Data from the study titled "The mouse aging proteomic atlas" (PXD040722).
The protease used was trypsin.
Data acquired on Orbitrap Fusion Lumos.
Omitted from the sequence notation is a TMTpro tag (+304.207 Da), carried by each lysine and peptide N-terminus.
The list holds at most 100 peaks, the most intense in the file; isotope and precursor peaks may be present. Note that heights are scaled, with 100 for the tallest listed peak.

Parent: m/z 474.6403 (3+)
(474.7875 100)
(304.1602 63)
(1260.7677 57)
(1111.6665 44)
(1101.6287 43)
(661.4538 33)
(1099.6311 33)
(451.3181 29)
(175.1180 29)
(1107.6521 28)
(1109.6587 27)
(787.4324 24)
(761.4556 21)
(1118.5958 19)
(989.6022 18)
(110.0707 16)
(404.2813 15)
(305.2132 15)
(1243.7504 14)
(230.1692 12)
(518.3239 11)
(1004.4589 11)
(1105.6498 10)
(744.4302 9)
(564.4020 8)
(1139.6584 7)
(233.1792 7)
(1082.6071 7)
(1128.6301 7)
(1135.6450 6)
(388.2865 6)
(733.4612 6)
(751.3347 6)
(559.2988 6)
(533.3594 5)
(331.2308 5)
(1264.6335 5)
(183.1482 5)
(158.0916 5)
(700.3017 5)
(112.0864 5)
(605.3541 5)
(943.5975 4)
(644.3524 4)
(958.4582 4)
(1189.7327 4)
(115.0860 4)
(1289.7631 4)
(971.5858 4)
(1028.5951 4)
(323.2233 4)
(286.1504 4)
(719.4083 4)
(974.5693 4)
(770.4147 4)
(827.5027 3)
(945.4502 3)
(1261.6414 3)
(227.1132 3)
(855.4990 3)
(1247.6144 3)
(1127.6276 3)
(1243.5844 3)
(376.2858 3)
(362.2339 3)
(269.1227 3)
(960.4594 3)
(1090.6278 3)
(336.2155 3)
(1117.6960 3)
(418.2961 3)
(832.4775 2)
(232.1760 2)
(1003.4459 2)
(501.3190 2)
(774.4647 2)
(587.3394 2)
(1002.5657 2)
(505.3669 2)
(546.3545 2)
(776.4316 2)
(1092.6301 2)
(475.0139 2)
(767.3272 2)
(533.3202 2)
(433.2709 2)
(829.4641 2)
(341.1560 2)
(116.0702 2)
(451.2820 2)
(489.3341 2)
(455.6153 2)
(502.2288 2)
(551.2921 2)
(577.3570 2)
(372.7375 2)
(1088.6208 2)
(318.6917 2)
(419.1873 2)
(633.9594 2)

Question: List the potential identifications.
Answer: {"VNSRPIK": "98%"}

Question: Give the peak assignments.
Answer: 112.09 immonium R-NH3, 305.21 whole tag, 331.23 y3^2, 376.29 a1, 404.28 b1, 451.32 y1, 518.32 b2, 564.40 y2, 577.36 a3, 587.34 b3-H2O, 605.35 b3, 661.45 y3, 733.46 a4, 744.43 b4-NH3, 761.46 b4, 943.60 a6, 971.59 b6

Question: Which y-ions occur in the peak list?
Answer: y1, y2 and y3.

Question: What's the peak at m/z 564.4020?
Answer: m/z 564.4020 corresponds to y2, i.e. the last 2 residues (IK), charge 1+.